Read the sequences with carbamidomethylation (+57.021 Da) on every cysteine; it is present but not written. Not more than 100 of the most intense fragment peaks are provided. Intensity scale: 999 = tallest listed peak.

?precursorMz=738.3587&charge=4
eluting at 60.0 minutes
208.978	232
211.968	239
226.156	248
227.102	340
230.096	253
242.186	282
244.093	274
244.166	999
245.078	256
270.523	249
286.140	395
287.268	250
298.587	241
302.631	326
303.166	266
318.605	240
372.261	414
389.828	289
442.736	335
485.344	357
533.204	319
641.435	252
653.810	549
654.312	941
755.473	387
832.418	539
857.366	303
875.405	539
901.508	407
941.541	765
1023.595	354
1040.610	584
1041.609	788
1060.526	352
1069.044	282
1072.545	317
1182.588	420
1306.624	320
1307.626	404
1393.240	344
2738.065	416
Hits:
1. VADQSSPEDDQSTHQWVVGENGVLKPK | 90%
Modified residues: none
Calculated mass: 2949.4104 Da
Mass error: -1.6 ppm
Intensity explained: 31%
Backbone bonds with an ion: 9 of 26
From protein: Protein phosphatase 1 regulatory subunit 1B (ppp1r1b, A0A8P4KRE6)
Location: 52-78
Organism: Dicentrarchus labrax
Precursor neutral mass: 2949.406 Da
Residues whose order the peaks leave open: V1-D3, Q4-E8, D9-V17, G19-E20, G22-V23, P26-K27
Identified fragments: 244.17 y(2) +PK | 372.26 y(3) +K | 485.34 y(4) +L | 641.44 y(6) +GV | 755.47 y(7) +N | 941.54 y(9) +GE | 1040.61 y(10) +V | 1069.04 y(19)++ | 286.14 b(3) +VAD | 226.16 y(2)-H2O | 1060.53 y(19)-NH3++

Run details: The sample was prepared from Dicentrarchus labrax. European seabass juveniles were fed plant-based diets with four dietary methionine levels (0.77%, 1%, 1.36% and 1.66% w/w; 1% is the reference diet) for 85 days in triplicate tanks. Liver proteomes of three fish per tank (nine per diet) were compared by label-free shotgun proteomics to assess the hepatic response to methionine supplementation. Sample details: material: liver; time: 85 days of feeding. Digestion: trypsin. Acquired on Q Exactive.